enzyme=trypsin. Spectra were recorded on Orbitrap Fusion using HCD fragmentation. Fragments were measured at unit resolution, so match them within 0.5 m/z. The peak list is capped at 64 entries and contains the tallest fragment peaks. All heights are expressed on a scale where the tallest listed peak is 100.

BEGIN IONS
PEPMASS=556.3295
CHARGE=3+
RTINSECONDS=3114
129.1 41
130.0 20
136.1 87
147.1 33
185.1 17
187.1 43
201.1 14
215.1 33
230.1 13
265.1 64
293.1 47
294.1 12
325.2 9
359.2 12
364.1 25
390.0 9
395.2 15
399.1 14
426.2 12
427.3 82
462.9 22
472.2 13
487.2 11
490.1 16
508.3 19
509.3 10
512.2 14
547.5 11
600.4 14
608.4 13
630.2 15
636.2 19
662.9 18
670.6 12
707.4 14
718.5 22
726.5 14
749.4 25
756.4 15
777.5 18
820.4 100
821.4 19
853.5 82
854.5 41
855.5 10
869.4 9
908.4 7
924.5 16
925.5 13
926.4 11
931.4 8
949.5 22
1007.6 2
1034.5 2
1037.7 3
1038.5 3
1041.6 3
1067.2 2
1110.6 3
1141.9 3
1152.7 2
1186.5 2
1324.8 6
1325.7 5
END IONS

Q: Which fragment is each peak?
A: 147.1: y1 | 359.2: y3 | 600.4: y5 | 756.4: y7 | 853.5: y8 | 427.3: y8(2+) | 924.5: y9 | 462.9: y9(2+) | 1037.7: y10 | 1152.7: y11 | 1324.8: y13 | 662.9: y13(2+) | 777.5: y15(2+) | 215.1: b2 | 630.2: b6 | 129.1: y1-18 | 325.2: b3-18 | 187.1: a2 | 487.2: y4 or a5 | 854.5: y8 iso1 | 1038.5: y10 iso1 | 1325.7: y13 iso1

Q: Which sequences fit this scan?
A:
* ITQGDDLAPGVLKIVK (0.99)

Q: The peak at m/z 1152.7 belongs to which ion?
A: Ion y11 is the peak at m/z 1152.7: the last 11 residues (DLAPGVLKIVK), charge 1+.